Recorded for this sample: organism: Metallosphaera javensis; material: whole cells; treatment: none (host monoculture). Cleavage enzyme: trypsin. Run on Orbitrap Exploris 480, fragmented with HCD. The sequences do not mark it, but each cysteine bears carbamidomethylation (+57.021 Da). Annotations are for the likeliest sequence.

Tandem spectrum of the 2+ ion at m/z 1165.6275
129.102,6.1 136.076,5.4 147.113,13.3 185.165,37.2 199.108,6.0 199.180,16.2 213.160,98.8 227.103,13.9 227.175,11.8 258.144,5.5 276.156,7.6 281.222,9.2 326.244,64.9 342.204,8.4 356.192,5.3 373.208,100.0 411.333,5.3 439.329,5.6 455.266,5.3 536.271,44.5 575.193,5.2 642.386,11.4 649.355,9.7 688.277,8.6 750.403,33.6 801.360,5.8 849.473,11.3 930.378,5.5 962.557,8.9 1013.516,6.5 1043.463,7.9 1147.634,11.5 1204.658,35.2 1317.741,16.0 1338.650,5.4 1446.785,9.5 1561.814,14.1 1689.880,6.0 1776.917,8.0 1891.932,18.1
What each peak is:
y1-H2O: 129.102
imm. Y: 136.076
y1: 147.113
a2: 185.165
internal-PE-CO: 199.108
internal-LL-CO: 199.180
b2: 213.160
internal-PE: 227.103
internal-LL: 227.175
y2-H2O: 258.144
y2: 276.156
b3: 326.244
internal-LID: 342.204
internal-LGGQ: 356.192
y3: 373.208
a4: 411.333
b4: 439.329
y4: 536.271
y5: 649.355
y6: 750.403
y7: 849.473
y8: 962.557
b9: 1013.516
y10: 1147.634
y11: 1204.658
y12: 1317.741
y13: 1446.785
y14: 1561.814
y15: 1689.880
y16: 1776.917
y17: 1891.932
Putative peptide: VLLIDSQDELGGQLVTLYPEK
How sure: confident
Modifications: none
Elemental formula: C105H172N24O35
Precursor error: -0.5 ppm
Explained intensity: 91%
Cleavages seen: 18 of 20